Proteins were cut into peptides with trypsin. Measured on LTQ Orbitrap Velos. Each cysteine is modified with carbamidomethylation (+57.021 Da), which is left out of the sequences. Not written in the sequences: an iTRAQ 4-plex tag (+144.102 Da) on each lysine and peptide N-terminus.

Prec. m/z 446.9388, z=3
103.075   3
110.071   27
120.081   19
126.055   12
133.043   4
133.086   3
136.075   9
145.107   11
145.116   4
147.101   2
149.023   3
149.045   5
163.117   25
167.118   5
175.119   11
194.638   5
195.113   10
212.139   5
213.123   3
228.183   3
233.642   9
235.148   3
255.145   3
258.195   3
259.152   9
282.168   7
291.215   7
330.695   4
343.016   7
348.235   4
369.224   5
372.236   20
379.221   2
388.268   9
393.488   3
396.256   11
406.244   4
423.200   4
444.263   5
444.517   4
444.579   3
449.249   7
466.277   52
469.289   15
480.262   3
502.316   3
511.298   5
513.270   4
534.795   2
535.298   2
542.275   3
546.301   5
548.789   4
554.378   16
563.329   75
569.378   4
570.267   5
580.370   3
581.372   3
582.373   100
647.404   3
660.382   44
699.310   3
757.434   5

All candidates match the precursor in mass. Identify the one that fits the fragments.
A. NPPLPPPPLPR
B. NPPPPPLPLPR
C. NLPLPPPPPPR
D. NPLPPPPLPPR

C. Matched fragment ions of the b and y series: 2 for A, 2 for B, 14 for C and 4 for D.

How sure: 99%
Identified fragments: int(PP-CO) = 167.12; y1 = 175.12; int(PP) = 195.11; y4++ = 233.64; y2-NH3 = 255.15; b1 = 259.15; y5++ = 282.17; y6++ = 330.70; y3 = 369.22; b2 = 372.24; y7++ = 379.22; y4-NH3 = 449.25; y4 = 466.28; b3 = 469.29; y5-NH3 = 546.30; a4 = 554.38; y5 = 563.33; b4 = 582.37; y6 = 660.38; y7 = 757.43